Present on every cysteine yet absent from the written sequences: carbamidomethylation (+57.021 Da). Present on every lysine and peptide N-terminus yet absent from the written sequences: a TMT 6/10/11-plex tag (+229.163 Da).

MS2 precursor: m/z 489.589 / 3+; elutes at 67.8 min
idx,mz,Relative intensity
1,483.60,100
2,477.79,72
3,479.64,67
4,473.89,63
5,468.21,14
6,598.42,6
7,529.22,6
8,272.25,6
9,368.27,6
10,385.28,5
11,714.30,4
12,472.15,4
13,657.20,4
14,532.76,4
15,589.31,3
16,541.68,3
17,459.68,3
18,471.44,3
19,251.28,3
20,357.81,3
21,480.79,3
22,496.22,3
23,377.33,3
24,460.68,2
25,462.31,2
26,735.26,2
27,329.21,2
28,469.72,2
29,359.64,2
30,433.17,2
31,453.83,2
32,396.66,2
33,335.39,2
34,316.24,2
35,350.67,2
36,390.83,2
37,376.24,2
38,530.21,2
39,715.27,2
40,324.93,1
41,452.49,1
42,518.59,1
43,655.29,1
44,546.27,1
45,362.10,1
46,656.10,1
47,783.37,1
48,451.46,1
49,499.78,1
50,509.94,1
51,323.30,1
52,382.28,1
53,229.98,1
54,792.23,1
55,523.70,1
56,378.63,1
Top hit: WLQGSQELPR with an aluminium ion in place of three protons (+23.958 Da) (unlocalised)
Estimated probability: 0.55
Precursor neutral mass: 1465.745 Da
Fragment assignments: 483.60: precursor-H2O³⁺, 598.42: b8²⁺, 529.22: b2, 272.25: y2, 385.28: y3, 714.30: b4, 657.20: b3, 541.68: b7²⁺, 377.33: y6²⁺, 735.26: y6-H2O, 469.72: y8²⁺, 530.21: b2 isotope, 715.27: b4 isotope

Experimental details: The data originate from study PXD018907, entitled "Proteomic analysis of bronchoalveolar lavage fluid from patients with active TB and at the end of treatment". Sample source (organism): Homo sapiens. Sample conditions: material: bronchoalveolar lavage fluid supernatant; mixed groups: active TB pretreatment and end of treatment in one TMT set; extract: albumin and IgG depleted, C18 StageTip fractionated peptides; fraction: fraction 5. Proteins were cut into peptides with trypsin. Spectra were recorded on Orbitrap Fusion Lumos using CID fragmentation. Fragment masses are of low resolution, good to about 0.5 m/z.